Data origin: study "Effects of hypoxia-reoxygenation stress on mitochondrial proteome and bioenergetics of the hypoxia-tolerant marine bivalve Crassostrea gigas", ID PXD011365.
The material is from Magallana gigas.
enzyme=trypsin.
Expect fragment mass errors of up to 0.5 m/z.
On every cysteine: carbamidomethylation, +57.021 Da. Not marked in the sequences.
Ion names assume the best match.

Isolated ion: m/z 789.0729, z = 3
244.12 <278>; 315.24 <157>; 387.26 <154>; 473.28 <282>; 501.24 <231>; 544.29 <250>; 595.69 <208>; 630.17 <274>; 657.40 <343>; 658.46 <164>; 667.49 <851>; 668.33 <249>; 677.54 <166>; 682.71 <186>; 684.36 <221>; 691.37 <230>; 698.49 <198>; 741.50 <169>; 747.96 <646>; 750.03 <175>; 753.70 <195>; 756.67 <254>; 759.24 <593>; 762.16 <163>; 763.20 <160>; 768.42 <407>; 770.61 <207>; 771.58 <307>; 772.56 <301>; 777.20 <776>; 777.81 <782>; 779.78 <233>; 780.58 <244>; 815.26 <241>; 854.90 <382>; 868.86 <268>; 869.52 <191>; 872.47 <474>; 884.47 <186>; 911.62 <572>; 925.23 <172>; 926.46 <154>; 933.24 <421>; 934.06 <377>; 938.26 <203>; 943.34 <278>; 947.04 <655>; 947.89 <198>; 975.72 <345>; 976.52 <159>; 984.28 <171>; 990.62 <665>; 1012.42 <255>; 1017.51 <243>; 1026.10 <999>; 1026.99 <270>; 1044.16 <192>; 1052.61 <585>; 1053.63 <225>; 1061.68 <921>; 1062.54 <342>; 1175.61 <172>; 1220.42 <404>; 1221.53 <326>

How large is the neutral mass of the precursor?
The neutral mass is 2364.197 Da, from (m/z − 1.00728) × 3.

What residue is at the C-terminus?
Lysine, written K.

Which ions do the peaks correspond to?
- 244.12: y2+
- 315.24: y3+
- 473.28: y5+
- 544.29: y6+
- 657.40: y7+
- 756.67: y8+
- 884.47: y9+
- 1012.42: y10+
- 1175.61: y11+
- 780.58: y15++
- 595.69: b10++
- 677.54: b11++
- 741.50: b12++
- 854.90: b14++
- 911.62: b15++
- 947.04: b16++
- 975.72: b17++
- 1026.10: b18++
- 1061.68: b19++
- 658.46: y7+ isotope

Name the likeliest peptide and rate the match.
{"QQKYEEAEALYQQVLAGTAPK": "confident"}

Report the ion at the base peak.
The ion observed at m/z 1026.10 is b18++. It represents the first 18 residues (QQKYEEAEALYQQVLAGT), charge 2+.

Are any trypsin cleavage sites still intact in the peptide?
1, after K3.

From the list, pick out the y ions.
y2, y3, y5, y6, y7, y8, y9, y10, y11 and y15.